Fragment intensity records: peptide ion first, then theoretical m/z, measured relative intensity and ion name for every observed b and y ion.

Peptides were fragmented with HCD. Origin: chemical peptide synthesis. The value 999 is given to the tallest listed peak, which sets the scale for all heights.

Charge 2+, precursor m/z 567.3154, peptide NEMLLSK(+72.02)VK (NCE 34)
147.113,278 "y_1" / 323.710,27 "y_5 2+" / 375.133,830 "b_3" / 488.217,363 "b_4" / 533.329,839 "y_4" / 601.301,110 "b_5" / 646.413,999 "y_5" / 759.497,997 "y_6" /
1019.581,289 "y_8"

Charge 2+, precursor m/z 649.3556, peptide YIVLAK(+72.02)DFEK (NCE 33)
147.113,112 "y_1" / 276.155,39 "y_2" / 277.155,829 "b_2" / 369.687,6 "y_5 2+" / 376.223,174 "b_3" / 405.206,19 "y_6 2+" / 423.224,177 "y_3" / 461.748,25 "y_7 2+" /
489.307,7 "b_4" / 538.251,244 "y_4" / 738.367,312 "y_5" / 809.404,764 "y_6" / 922.488,757 "y_7" / 1021.556,999 "y_8" / 1022.556,430 "b_8" / 1134.641,63 "y_9"

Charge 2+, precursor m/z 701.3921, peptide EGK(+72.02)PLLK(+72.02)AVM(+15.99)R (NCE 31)
175.119,434 "y_1" / 187.071,38 "b_2" / 322.154,120 "y_2" / 387.187,887 "b_3" / 403.234,87 "y_6 2+" / 421.223,71 "y_3" / 459.776,17 "y_7 2+" / 484.240,113 "b_4" /
492.260,288 "y_4" / 508.302,477 "y_8 2+" / 608.360,16 "y_9 2+" / 692.376,412 "y_5" / 805.460,283 "y_6" / 910.524,7 "b_7" / 918.544,137 "y_7" / 1015.597,999 "y_8" /
1272.734,22 "y_10"

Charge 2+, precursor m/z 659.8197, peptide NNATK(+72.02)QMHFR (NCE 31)
175.119,999 "y_1" / 229.093,375 "b_2" / 300.130,237 "b_3" / 322.187,157 "y_2" / 365.180,42 "b_6 2+" / 401.178,59 "b_4" / 459.246,257 "y_3" / 545.777,110 "y_8 2+" /
590.287,266 "y_4" / 601.294,13 "b_5" / 602.798,75 "y_9 2+" / 718.345,225 "y_5" / 918.461,153 "y_6" / 997.452,43 "b_8" / 1019.509,330 "y_7" / 1090.546,282 "y_8" /
1144.520,9 "b_9" / 1204.589,10 "y_9"

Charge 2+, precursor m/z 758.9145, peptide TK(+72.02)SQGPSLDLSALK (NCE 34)
147.113,130 "y_1" / 260.197,94 "y_2" / 302.171,839 "b_2" / 331.234,93 "y_3" / 389.203,405 "b_3" / 418.266,261 "y_4" / 472.277,32 "y_9 2+" / 517.262,13 "b_4" /
531.350,320 "y_5" / 574.283,49 "b_5" / 646.377,225 "y_6" / 708.391,17 "y_13 2+" / 759.461,127 "y_7" / 846.493,58 "y_8" / 943.546,426 "y_9" / 986.479,24 "b_9" /
1000.567,793 "y_10" / 1128.626,93 "y_11" / 1215.658,999 "y_12"

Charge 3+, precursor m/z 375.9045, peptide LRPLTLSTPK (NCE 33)
147.113,999 "y_1" / 244.166,756 "y_2" / 270.192,177 "b_2" / 291.192,15 "b_5 2+" / 345.213,64 "y_3" / 367.245,34 "b_3" / 432.245,147 "y_4" / 480.329,319 "b_4" /
545.329,105 "y_5" / 581.377,160 "b_5" / 646.377,44 "y_6" / 694.461,15 "b_6"